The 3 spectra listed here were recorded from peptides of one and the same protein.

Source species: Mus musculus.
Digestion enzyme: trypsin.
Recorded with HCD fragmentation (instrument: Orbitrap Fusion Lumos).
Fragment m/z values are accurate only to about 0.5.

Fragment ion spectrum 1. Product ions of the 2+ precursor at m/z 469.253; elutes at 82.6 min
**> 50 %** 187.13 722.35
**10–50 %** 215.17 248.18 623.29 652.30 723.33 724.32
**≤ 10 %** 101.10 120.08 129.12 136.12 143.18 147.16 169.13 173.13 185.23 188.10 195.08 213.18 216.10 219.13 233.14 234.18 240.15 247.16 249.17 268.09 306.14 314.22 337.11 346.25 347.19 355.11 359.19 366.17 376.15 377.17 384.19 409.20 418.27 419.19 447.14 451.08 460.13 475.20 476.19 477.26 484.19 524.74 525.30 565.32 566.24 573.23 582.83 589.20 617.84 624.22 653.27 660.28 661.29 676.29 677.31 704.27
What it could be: {"EGVSFAISK": "confident"}
Explained peaks: 147.16 -> y(1); 234.18 -> y(2); 347.19 -> y(3); 418.27 -> y(4); 565.32 -> y(5); 652.30 -> y(6); 187.13 -> b(2); 129.12 -> y(1)-H2O; 169.13 -> b(2)-H2O; 268.09 -> b(3)-H2O; 355.11 -> b(4)-H2O; 573.23 -> b(6)-H2O; 120.08 -> immonium F; 419.19 -> y(4) M+1; 566.24 -> y(5) M+1; 653.27 -> y(6) M+1

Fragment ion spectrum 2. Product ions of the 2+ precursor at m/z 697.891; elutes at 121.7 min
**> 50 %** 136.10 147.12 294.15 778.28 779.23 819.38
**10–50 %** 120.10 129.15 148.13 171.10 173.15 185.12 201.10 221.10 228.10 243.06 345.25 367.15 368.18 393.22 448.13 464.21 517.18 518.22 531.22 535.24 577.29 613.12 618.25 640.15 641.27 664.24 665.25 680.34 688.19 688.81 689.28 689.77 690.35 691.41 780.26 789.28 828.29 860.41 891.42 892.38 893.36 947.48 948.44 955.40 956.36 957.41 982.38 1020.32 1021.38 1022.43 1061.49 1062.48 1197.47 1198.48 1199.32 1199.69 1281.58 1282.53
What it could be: {"IGYNQELIAVFK": "confident"}
Explained peaks: 147.12 -> y(1); 294.15 -> y(2); 393.22 -> y(3); 464.21 -> y(4); 577.29 -> y(5); 690.35 -> y(6); 819.38 -> y(7); 947.48 -> y(8); 1061.49 -> y(9); 531.22 -> y(9) 2+; 1281.58 -> y(11); 641.27 -> y(11) 2+; 171.10 -> b(2); 448.13 -> b(4); 688.19 -> b(6)-NH3; 688.81 -> precursor-H2O 2+; 120.10 -> immonium F; 136.10 -> immonium Y; 691.41 -> y(6) M+1; 948.44 -> y(8) M+1; 1062.48 -> y(9) M+1; 1282.53 -> y(11) M+1

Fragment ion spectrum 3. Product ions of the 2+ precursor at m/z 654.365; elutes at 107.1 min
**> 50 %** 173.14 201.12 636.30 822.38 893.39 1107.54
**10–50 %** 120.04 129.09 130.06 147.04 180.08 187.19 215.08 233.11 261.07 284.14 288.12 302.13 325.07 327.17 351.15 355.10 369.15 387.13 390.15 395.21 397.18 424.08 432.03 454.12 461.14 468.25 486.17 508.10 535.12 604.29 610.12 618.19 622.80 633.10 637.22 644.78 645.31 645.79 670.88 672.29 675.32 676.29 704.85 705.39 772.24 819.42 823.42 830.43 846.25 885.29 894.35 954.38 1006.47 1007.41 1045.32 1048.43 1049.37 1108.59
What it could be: {"TVTLAFASQLEK": "confident"}
Explained peaks: 147.04 -> y(1); 604.29 -> y(5); 675.32 -> y(6); 822.38 -> y(7); 893.39 -> y(8); 1006.47 -> y(9); 1107.54 -> y(10); 201.12 -> b(2); 302.13 -> b(3); 486.17 -> b(5); 129.09 -> y(1)-H2O; 284.14 -> b(3)-H2O; 397.18 -> b(4)-H2O; 468.25 -> b(5)-H2O; 173.14 -> a(2); 387.13 -> a(4); 645.31 -> precursor-H2O 2+; 120.04 -> immonium F; 676.29 -> y(6) M+1; 823.42 -> y(7) M+1; 894.35 -> y(8) M+1; 1007.41 -> y(9) M+1; 1108.59 -> y(10) M+1

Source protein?
SWI/SNF-related matrix-associated actin-dependent regulator of chromatin subfamily A-like protein 1 (Smarcal1, Q8BJL0).

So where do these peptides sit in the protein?
IGYNQELIAVFK (218-229), TVTLAFASQLEK (359-370), EGVSFAISK (401-409).

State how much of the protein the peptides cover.
Covered residues: 33/910 (4%).